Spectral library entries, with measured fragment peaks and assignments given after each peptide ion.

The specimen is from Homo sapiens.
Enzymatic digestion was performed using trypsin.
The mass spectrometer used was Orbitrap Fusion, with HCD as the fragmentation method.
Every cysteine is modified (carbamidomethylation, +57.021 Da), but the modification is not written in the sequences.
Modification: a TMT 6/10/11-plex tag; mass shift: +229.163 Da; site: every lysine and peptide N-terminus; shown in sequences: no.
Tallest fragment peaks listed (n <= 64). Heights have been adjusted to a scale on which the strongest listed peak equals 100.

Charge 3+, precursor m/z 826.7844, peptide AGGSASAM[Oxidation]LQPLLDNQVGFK
101.071 6 imm Q
110.071 6
173.453 8
173.463 10
183.149 17 int(PL-28)
211.144 19 int(PL)
230.170 17 intact tag
242.150 10 int(LQ)
243.109 4 int(NQ)
248.181 8
321.674 10
324.228 6 int(PLL)
357.193 31
366.198 15
376.275 33 y1
389.185 5 int(M[Oxidation]LQ)
430.711 8
439.255 13 int(PLLD)
439.716 32
450.262 5
464.259 5
496.257 9
502.282 6 b4
523.344 17 y2
528.288 13
553.300 6 int(PLLDN)
573.320 17 b5
580.366 100 y3
608.812 5
642.342 14 b6-18
660.352 23 b6
664.331 7
679.435 52 y4
680.391 5 y10^2
680.450 13
680.896 7 y10^2+i
681.355 10 int(PLLDNQ)
703.393 6 a7
713.379 7 b7-18
731.390 59 b7
735.416 5 y11-18^2
790.467 5 y5-17
794.412 12
799.475 5
807.495 11 y5
812.987 8
814.425 14 b8-64
878.425 68 b8
921.537 25 y6
927.512 9 b9-64
938.446 5
963.509 5 a9
991.509 32 b9
1008.533 5
1019.538 7 y7-17
1027.574 6
1036.563 38 y7
1055.569 27 b10-64
1091.575 8 a10
1119.567 59 b10
1149.647 22 y8
1262.732 5 y9
1342.765 11 y10-17
1359.784 58 y10
ID confidence: 99%

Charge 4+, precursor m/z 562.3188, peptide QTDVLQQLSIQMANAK
101.071 11 imm Q
102.055 14
104.053 15 imm M
110.071 23
136.076 13
145.061 9
173.056 27
173.459 30
174.055 8
217.133 15
230.170 22 intact tag
237.168 13
242.150 13
245.129 9
269.124 8
329.182 9 int(QLS)
367.246 8
376.276 100 y1
385.721 18
421.224 15
429.237 15 int(TDVL)
447.316 22 y2
463.309 11
473.328 50
475.344 9
489.360 27
504.334 25
505.319 8
534.346 10
556.310 12
569.353 12
569.855 17
573.345 10
574.304 43 b3
576.355 25
591.304 12
602.298 25
615.368 11 y4-17
632.392 22 y4
633.377 35
673.372 74 b4
675.460 11
691.412 8
691.917 15
704.386 9
707.394 12
715.383 26
724.392 13
733.481 19
744.390 10
747.430 8
756.520 9
763.440 13 y5
764.418 10
765.409 9
786.457 39 b5
828.468 16 y13-17^2
833.430 8
857.466 10
897.488 12 b6-17
914.514 17 b6
915.501 36
954.527 9
1024.525 8
ID confidence: 99%

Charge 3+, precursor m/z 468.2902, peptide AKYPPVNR
110.071 40
112.087 9 imm R-17
136.076 15 imm Y
149.533 10
149.540 14
149.546 32
149.554 20
149.559 17
149.566 9
158.092 16 y1-17
173.453 10
173.463 14
175.119 74 y1
199.652 19
230.170 65 intact tag
248.181 92
272.135 9 y2-17
281.183 28
301.207 9 b1
315.738 11
329.736 16 b2^2
376.275 41
397.270 22
411.268 82 b3^2
438.192 14
446.941 9
454.615 12
454.956 7
459.699 8
459.795 13 b4^2
460.200 8
462.616 27 precursor-17^3
473.327 10
485.283 9 y4
516.845 7
523.811 8
530.803 12
536.306 20
543.859 15
552.329 16
557.856 25 b6^2
561.359 11
565.309 10 y5-17
566.325 21
573.868 7
579.327 69
582.336 29 y5
587.349 12
589.353 8
591.367 12
614.357 8
614.876 24 b7^2
615.864 17
622.869 56
623.371 100
625.860 27
710.371 9
745.402 15 y6
776.487 12
777.492 18
913.422 14
1088.601 16
1092.624 9
1094.616 9
ID confidence: 99%

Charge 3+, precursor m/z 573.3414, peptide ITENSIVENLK
110.071 3
120.081 2
173.453 2
173.462 4
175.119 5
201.124 2 int(SI)
229.118 3 int(VE)
230.170 9 intact tag
248.180 3
315.259 2 a1
343.161 2 int(VEN)
343.254 3 b1
351.745 5
376.275 24 y1
378.708 4
387.713 3
444.303 2 b2
489.360 8 y2
524.652 5
528.324 2
528.985 2
535.266 2
541.319 3
552.014 8
552.347 100
557.860 7
568.676 2
586.376 2 y3-17
603.402 12 y3
605.319 2
606.303 1
614.373 2
621.344 3
656.895 2
687.388 9 b4
714.434 3 y4-18
715.421 6 y4-17
727.455 4
732.446 14 y4
743.416 3
745.433 2
746.424 4 a5
748.958 3
749.455 6
752.386 4
756.408 14 b5-18
766.333 2
773.421 2
774.420 34 b5
780.955 2
781.451 3
814.488 4 y5-17
831.515 12 y5
842.487 1
858.500 2
859.507 5 precursor^2
867.381 2
869.489 2 b6-18
887.504 18 b6
986.571 5 b7
988.568 3
990.573 2
991.575 4
1115.609 2 b8
ID confidence: 99%

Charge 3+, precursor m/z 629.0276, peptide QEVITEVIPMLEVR
102.055 8 imm E
120.081 8
136.076 8
173.455 15
173.465 4
175.119 6 y1
197.128 5 int(IT-18)
201.105 4 int(PM-28)
213.087 5 int(TE-18)
215.138 4 int(IT)
229.101 5 int(PM)
230.170 13 intact tag
231.097 10 int(TE)
274.187 9 y2
329.238 5
342.715 7
372.707 12 y6^2
374.171 4
376.275 15
391.734 17
400.739 7
414.292 7
442.321 7
456.256 8
457.208 4
461.311 5
487.272 8 b2
496.299 5
516.313 7 y4
555.340 19
556.371 8
559.328 4
583.887 27
586.340 26 b3
611.326 6
612.857 11
647.354 8 y5
673.372 12
678.375 16
682.312 5
684.424 37
699.424 21 b4
710.396 5
742.898 11
744.408 100 y6
782.460 12 b5-18
793.421 23
797.509 14
800.472 10 b5
811.992 7
820.995 5
823.479 6
836.435 6
840.957 5
849.962 9
850.463 11
857.492 13 y7
911.506 7 b6-18
929.514 49 b6
951.543 4
956.564 4 y8
1028.581 26 b7
1065.543 4
1141.667 5 b8
ID confidence: 99%